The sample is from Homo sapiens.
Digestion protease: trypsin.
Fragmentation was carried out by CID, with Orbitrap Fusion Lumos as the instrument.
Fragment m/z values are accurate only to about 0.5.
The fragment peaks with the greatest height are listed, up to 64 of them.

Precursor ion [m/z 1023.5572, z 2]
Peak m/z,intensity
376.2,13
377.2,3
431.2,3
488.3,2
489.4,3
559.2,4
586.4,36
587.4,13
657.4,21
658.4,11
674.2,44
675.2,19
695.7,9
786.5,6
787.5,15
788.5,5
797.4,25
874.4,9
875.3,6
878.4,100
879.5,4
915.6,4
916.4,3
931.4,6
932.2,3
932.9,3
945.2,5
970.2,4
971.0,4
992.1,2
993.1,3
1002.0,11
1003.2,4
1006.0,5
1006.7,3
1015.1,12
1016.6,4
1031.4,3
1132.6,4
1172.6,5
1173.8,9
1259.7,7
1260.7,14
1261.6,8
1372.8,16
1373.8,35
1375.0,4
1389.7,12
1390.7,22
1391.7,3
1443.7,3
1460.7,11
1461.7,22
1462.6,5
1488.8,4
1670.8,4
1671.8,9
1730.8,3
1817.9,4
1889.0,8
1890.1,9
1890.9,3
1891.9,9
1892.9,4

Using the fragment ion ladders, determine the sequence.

The neutral mass is 2045.100 Da for the 2+ precursor at m/z 1023.5572.

Start at 19.018 (water plus a proton) and follow the y series from the C-terminus:
y1 376.2: +357.2 = K(+229.16)
y2 489.4: +113.2 = L/I
y3 586.4: +97.0 = P
y4 657.4: +71.0 = A
y5 786.5: +129.1 = E
y6 915.6: +129.1 = E
y7 1016.6: +101.0 = T
y? 1172.6: +156.0 = tentatively R, or G + V, order unknown
y? 1259.7: +87.1 = S
y? 1372.8: +113.1 = L/I
From the last y ion up to MH+: 673.3 = tentatively K(+229.16) + S, after taking off the terminal +229.16, order unknown

b-ion series, N-terminus onward, starting at 1.007 (a proton):
b2 431.2: +430.2 = tentatively N + S, after taking off the terminal +229.16, order unknown
b3 488.3: +57.1 = G
b4 559.2: +70.9 = A
b5 674.2: +115.0 = D
b6 787.5: +113.3 = L/I
b7 874.4: +86.9 = S
b8 931.4: +57.0 = G
b? 1260.7: +329.3 = a stretch that the mass alone does not identify
b? 1389.7: +129.0 = E
b? 1460.7: +71.0 = A
b? 1670.8: +210.1 = tentatively L/I + P, order unknown
Subtract the last b ion from the whole peptide (MH+, less water): 357.3 = K(+229.16)

The complement of y 1016.6 lies 99.1 from b 931.4: V

Sequence with mass gaps: {430.2}GADLSGVTEEAPLK(tmt). I and L are not distinguished.

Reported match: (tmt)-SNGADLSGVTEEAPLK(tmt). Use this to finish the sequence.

- (tmt)-SN: calculated 430.238, observed 430.2
Whole peptide: calculated 2045.105 Da, measured 2045.100.

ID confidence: 99%
Ions assigned:
| m/z | ion |
|---|---|
| 376.2 | y1 |
| 377.2 | y1 M+1 |
| 431.2 | b2 |
| 488.3 | b3 |
| 489.4 | y2 |
| 559.2 | b4 |
| 586.4 | y3 |
| 587.4 | y3 M+1 |
| 657.4 | y4 |
| 658.4 | y4 M+1 |
| 674.2 | b5 |
| 675.2 | b5 M+1 |
| 786.5 | y5 |
| 787.5 | b6 |
| 788.5 | b6 M+1 |
| 874.4 | b7 |
| 875.3 | b7 M+1 |
| 915.6 | y6 |
| 931.4 | b8 |
| 932.2 | b8 M+1 |
| 1016.6 | y7 |
| 1172.6 | y9 |
| 1259.7 | y10 |
| 1260.7 | b11 |
| 1261.6 | b11 M+1 |
| 1372.8 | y11 |
| 1389.7 | b12 |
| 1443.7 | b13-NH3 |
| 1460.7 | b13 |
| 1670.8 | b15 |